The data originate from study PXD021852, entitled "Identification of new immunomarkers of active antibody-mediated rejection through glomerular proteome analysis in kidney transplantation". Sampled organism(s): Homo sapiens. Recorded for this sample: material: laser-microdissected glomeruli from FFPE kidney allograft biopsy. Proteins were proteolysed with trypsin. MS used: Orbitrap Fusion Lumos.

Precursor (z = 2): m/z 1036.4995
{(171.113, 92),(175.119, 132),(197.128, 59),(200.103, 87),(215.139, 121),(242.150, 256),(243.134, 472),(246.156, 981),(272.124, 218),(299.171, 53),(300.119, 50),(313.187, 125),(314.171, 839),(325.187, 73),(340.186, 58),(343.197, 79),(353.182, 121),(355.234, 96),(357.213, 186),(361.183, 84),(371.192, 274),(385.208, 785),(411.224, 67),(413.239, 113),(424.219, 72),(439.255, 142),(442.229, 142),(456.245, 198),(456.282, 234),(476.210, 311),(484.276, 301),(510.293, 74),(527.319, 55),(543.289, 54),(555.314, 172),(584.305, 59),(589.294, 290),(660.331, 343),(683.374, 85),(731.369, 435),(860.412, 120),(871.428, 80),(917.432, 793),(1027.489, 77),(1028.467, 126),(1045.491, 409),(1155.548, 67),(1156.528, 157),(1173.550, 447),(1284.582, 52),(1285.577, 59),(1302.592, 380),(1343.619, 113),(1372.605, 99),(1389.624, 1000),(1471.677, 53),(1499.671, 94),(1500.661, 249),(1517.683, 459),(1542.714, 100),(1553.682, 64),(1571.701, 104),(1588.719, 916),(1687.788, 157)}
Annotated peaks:
mz,ion
175.119,y1+
246.156,y2+
361.183,y3+
476.210,y4+
589.294,y5+
660.331,y6+
731.369,y7+
860.412,y8+
917.432,y9+
1045.491,y10+
1173.550,y11+
1302.592,y12+
1389.624,y13+
1517.683,y14+
1588.719,y15+
1687.788,y16+
243.134,b2+
314.171,b3+
385.208,b4+
484.276,b5+
555.314,b6+
683.374,b7+
1028.467,y10-NH3+
1156.528,y11-NH3+
1284.582,y12-H2O+
1285.577,y12-NH3+
1372.605,y13-NH3+
1499.671,y14-H2O+
1500.661,y14-NH3+
1571.701,y15-NH3+
215.139,a2+
357.213,a4+
456.282,a5+
527.319,a6+
171.113,int(AV)
200.103,int(AQ)
242.150,int(AAV)
272.124,int(EAA)
299.171,int(VAQ)
313.187,int(AAVA)
371.192,int(EAAV)
Ranked matches:
1) LEAAVAQSEQQGEAALS(+27.99)DAR (90%)
Monoisotopic mass: 2070.9818 Da
Error: +1.3 ppm
Matched intensity: 86%
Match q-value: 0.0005